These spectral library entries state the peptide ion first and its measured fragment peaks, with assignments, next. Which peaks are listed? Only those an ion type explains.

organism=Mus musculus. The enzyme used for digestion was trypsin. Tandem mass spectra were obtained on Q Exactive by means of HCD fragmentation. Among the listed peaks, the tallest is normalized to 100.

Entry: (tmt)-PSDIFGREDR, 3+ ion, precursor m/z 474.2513
102.06|1 Imm-E
112.09|14 Imm-R-NH3
120.08|57 Imm-F
157.11|3 y1-H2O
158.09|12 y1-NH3
175.12|77 y1
230.17|37 tag ion
233.16|9 internal IF-CO
245.08|2 internal ED
261.16|2 internal IF
273.12|6 y2-NH3
279.64|1 y4-NH3^2+
290.15|24 y2
316.66|2 y5^2+
381.68|2 y6-NH3^2+
386.26|4 a2
390.19|4 y6^2+
396.24|5 b2-H2O
401.18|6 y3-H2O
414.26|10 b2
419.19|7 y3
446.74|37 y7^2+
458.20|5 internal GRED
501.78|6 b7^2+
511.27|3 b3-H2O
529.28|100 b3
614.30|3 y5-H2O
614.37|1 a4
615.28|16 y5-NH3
623.81|5 b9^2+
632.31|5 y5
642.37|13 b4
762.35|11 y6-NH3
789.43|4 b5
875.44|3 y7-NH3
1077.50|1 y9-NH3
Reliability: very high

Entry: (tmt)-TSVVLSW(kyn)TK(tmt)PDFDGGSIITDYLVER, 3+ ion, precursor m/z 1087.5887
112.09|2 Imm-R-NH3
120.08|12 Imm-F
136.08|11 Imm-Y
158.09|5 y1-NH3
175.12|31 y1
230.17|100 tag ion
303.22|6 a1
331.22|14 b1
390.26|4 a2
400.24|7 b2-H2O
418.25|22 b2
489.32|11 a3
499.31|5 b3-H2O
516.31|2 y4
517.32|33 b3
616.39|32 b4
679.38|39 y5
723.94|4 b9-H2O^2+
729.47|14 b5
732.94|17 b9^2+
736.41|3 internal SW(kyn)TK(tmt)
816.50|8 b6
838.99|16 b11^2+
839.49|24 b11^2+ M+1
850.41|4 y15^2+
895.45|3 y7
970.03|9 b13^2+
1006.58|4 b7
1107.63|4 b8
1322.69|20 y12
1323.70|23 y12 M+1
1584.80|8 y14
1585.80|8 y14 M+1
Reliability: high

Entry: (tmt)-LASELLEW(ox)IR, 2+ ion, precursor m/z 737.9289
102.06|3 Imm-E
112.09|3 Imm-R-NH3
157.11|1 y1-H2O
158.09|7 y1-NH3
175.12|43 y1
199.18|1 internal LL-CO
227.18|1 internal LL
230.17|100 tag ion
243.13|4 internal EL
270.11|2 internal ASE-H2O
271.18|9 y2-NH3
288.12|1 internal ASE
288.17|16 internal W(ox)I-CO
288.20|6 y2
304.13|1 internal EW(ox)-CO
312.15|1 internal SEL-H2O
314.11|6 internal EW(ox)-H2O
315.26|26 a1
316.17|3 internal W(ox)I
330.17|3 internal SEL
332.12|7 internal EW(ox)
343.25|36 b1
356.22|1 internal ELL
386.30|5 a2
401.20|1 internal ASEL
414.29|17 b2
427.20|1 internal LEW(ox)-H2O
445.21|5 internal LEW(ox)
473.25|6 y3-NH3
473.33|4 a3
483.32|1 b3-H2O
490.28|25 y3
501.32|11 b3
602.29|1 y4-NH3
602.37|8 a4
612.36|5 b4-H2O
619.32|4 y4
630.37|43 b4
715.46|3 a5
728.93|1 prec-H2O^2+
732.40|5 y5
743.45|36 b5
828.47|1 y6-NH3
828.54|3 a6
845.49|12 y6
856.54|23 b6
957.58|3 a7
974.53|4 y7
985.58|40 b7
1061.57|11 y8
1114.59|1 y9-H2O
1132.60|19 y9
1187.65|6 b8
Reliability: high

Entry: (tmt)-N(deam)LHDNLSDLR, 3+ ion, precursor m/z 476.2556
110.07|91 Imm-H
112.09|2 Imm-R-NH3
157.11|2 y1-H2O
158.09|9 y1-NH3
175.12|31 y1
183.11|1 internal LS-H2O
200.14|2 internal NL-CO
201.12|2 internal LS
202.08|1 internal DN-CO
223.16|1 internal LH-CO
228.13|1 internal NL
230.08|6 internal DN
230.17|32 tag ion
251.15|7 internal LH
253.09|5 internal HD
270.19|1 y2-H2O
271.18|12 y2-NH3
288.20|100 y2
298.17|22 b3^2+
345.20|73 b1
355.69|28 b4^2+
366.18|2 internal LHD
404.20|6 b5-NH3^2+
412.71|13 b5^2+
430.29|2 a2
458.28|70 b2
490.26|5 y4
567.34|2 a3
595.34|3 b3
603.35|4 y5
717.39|4 y6
832.41|5 y7
Reliability: very high

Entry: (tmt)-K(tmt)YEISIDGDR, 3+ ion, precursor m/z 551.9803
102.06|19 Imm-E
112.09|16 Imm-R-NH3
136.08|41 Imm-Y
157.11|6 y1-H2O
158.09|32 y1-NH3
175.12|100 y1
230.17|51 tag ion
294.22|11 b1^2+
347.17|48 y3
375.75|5 b2^2+
440.27|35 b3^2+
496.81|11 b4^2+
531.32|5 b5-H2O^2+
540.33|12 b5^2+
587.43|4 b1
654.39|13 b7^2+
662.31|6 y6
775.39|4 y7
1067.50|4 y9
Reliability: very high

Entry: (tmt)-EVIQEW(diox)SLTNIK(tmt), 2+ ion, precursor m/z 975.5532
173.13|2 internal SL-CO
201.12|2 internal SL
216.10|2 internal TN
230.17|97 tag ion
242.15|2 internal IQ
331.22|34 a1
359.21|100 b1
359.25|2 y1-NH3
376.28|57 y1
430.29|24 a2
458.28|71 b2
489.36|18 y2
543.37|9 a3
571.37|34 b3
586.37|2 y3-NH3
603.40|13 y3
671.43|4 a4
699.42|18 b4
704.45|15 y4
800.47|1 a5
801.48|1 a5 M+1
817.53|4 y5
828.47|11 b5
904.56|6 y6
966.54|2 prec-H2O^2+
967.05|4 prec-NH3^2+
1018.53|2 a6
1046.54|6 b6
1105.61|6 y7-NH3
1115.56|2 b7-H2O
1122.64|3 y7
1123.64|3 y7 M+1
1133.57|4 b7
1246.65|3 b8
1251.67|3 y8
1347.69|2 b9
1362.71|2 y9-NH3
1379.74|4 y9
1461.75|1 b10
1462.74|2 b10 M+1
1492.81|3 y10
1493.83|4 y10 M+1
Reliability: high